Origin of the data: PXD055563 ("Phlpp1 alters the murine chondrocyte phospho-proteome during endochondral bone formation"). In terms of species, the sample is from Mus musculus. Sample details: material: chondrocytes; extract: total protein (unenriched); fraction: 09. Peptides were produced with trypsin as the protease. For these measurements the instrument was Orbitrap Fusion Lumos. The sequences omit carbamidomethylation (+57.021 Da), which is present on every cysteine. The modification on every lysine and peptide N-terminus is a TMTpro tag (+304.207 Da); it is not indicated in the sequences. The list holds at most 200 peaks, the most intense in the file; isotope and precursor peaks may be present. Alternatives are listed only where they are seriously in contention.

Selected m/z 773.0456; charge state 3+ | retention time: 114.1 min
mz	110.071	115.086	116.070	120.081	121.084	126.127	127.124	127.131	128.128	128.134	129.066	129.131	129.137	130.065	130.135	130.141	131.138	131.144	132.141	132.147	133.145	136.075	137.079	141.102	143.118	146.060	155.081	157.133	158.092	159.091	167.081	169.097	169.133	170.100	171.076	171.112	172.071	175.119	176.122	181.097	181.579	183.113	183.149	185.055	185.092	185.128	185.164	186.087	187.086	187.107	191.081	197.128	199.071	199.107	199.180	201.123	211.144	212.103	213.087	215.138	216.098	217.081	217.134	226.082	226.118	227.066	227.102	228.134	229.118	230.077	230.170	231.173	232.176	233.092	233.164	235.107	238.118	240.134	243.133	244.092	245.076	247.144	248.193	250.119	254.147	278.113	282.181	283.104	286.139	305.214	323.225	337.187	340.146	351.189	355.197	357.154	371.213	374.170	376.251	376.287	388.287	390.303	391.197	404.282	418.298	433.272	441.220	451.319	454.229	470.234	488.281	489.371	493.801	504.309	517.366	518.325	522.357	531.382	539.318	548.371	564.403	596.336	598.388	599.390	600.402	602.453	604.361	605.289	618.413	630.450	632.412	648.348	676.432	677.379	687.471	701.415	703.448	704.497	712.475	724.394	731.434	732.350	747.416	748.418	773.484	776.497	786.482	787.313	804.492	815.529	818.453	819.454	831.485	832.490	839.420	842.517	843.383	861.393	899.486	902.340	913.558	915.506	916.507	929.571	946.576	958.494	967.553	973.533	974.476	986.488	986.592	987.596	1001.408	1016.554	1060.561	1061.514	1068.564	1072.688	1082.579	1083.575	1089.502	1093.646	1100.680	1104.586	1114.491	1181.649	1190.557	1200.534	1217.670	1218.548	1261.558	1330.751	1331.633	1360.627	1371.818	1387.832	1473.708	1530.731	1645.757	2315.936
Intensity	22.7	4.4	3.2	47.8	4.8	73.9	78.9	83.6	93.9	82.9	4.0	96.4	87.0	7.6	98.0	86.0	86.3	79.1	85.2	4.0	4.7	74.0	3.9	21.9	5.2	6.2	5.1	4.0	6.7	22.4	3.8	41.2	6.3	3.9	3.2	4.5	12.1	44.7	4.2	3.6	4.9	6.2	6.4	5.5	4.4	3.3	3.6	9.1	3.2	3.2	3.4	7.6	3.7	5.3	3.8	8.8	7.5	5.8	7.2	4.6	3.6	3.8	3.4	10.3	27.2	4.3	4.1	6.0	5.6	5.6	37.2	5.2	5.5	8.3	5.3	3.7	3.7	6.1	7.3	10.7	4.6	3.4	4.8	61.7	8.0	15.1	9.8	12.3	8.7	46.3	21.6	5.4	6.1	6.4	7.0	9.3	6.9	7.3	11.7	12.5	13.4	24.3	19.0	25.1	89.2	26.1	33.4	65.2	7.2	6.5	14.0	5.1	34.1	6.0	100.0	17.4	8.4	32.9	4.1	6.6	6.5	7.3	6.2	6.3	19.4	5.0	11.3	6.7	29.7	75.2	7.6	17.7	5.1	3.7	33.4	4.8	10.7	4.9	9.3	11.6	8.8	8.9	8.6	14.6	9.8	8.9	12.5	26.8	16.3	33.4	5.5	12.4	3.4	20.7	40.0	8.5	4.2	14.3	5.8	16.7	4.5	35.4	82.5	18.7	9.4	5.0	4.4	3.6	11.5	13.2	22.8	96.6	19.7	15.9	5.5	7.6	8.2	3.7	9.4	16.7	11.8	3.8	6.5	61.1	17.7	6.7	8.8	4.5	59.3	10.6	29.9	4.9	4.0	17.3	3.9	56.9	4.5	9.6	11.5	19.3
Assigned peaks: {"130.135": "tag reporter", "129.131": "tag reporter", "128.128": "tag reporter", "129.137": "tag reporter", "131.138": "tag reporter", "130.141": "tag reporter", "132.141": "tag reporter", "127.131": "tag reporter", "128.134": "tag reporter", "131.144": "tag reporter", "127.124": "tag reporter", "136.075": "imm Y", "126.127": "tag reporter", "120.081": "imm F", "305.214": "tag ion", "175.119": "y1", "839.420": "b4", "433.272": "b1", "861.393": "y7", "488.281": "y4", "986.488": "b5", "1089.502": "y9", "724.394": "b3", "974.476": "y8", "1218.548": "y10", "732.350": "y6", "596.336": "b2", "158.092": "y1-NH3", "958.494": "a5", "121.084": "imm F M+1", "133.145": "tag reporter", "1200.534": "y10-H2O", "176.122": "y1 M+1", "843.383": "y7-H2O", "1331.633": "y11", "132.147": "tag reporter", "137.079": "imm Y M+1"}
Interpretation: QYQDFLEDLEEDEAIR
Certainty: probable, 90%
PTMs: only the fixed ones
Chemical formula: C95[13C]7H154N22[15N]2O37
Calculated monoisotopic mass: 2316.1082 Da
Bonds covered: 12 of 15
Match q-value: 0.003
Residues whose order the peaks leave open: E11-D12, E13-I15
Likely co-fragmented peptide: LVIGQNGILSTPAVSCIIR, charge 3, m/z 772.45; its peaks: b2 517.366, b3 630.450, y5 648.348, b4 687.471, y6 747.416, b5 815.529, y7 818.453, y8 915.506, b6 929.571, b7 986.592, y9 1016.554